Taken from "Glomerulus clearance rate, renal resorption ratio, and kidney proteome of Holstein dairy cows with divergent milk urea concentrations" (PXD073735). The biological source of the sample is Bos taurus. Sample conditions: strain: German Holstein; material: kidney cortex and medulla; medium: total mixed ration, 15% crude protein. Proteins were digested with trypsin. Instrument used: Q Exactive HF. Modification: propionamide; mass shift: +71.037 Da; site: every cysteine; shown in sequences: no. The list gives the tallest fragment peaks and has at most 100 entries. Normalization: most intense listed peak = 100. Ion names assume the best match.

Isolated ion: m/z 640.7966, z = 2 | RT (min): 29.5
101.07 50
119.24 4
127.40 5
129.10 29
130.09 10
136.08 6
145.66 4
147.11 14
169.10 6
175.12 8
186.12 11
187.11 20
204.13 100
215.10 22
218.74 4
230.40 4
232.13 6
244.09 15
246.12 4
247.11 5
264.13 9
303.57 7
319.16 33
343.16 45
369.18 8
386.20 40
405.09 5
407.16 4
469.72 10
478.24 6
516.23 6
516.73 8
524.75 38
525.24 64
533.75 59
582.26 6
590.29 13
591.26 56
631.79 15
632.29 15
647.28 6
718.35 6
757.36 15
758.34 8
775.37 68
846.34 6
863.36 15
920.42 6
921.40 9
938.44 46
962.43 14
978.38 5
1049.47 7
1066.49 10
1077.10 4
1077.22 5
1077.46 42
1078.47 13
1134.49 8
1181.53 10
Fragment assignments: 101.07 = immonium Q; 129.10 = y1-H2O; 130.09 = y1-NH3; 136.08 = immonium Y; 147.11 = y1; 186.12 = y2-H2O; 187.11 = a2; 204.13 = y2; 215.10 = b2; 244.09 = DQ internal; 319.16 = y3; 343.16 = b3; 407.16 = DQY internal; 469.72 = y8^2; 524.75 = y9-H2O^2; 525.24 = y9-NH3^2; 533.75 = y9^2; 582.26 = y10-H2O^2; 590.29 = y5; 591.26 = y10^2; 631.79 = p-H2O^2; 632.29 = p-NH3^2; 718.35 = y6; 757.36 = y7-H2O; 758.34 = y7-NH3; 775.37 = y7; 920.42 = y8-H2O; 921.40 = y8-NH3; 938.44 = y8; 962.43 = b8; 1049.47 = y9-NH3; 1066.49 = y9; 1077.46 = b9; 1134.49 = b10; 1181.53 = y10
First choice: VDQYGQRDDGK (very strong, 99%)
Theoretical neutral mass: 1279.5793 Da
Explained intensity: 82%
Backbone bonds with an ion: 9 of 10
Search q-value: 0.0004
From protein: Calbindin (CALB1, P04467)
Location: 62-72
Residues the ladder does not order: R7-D8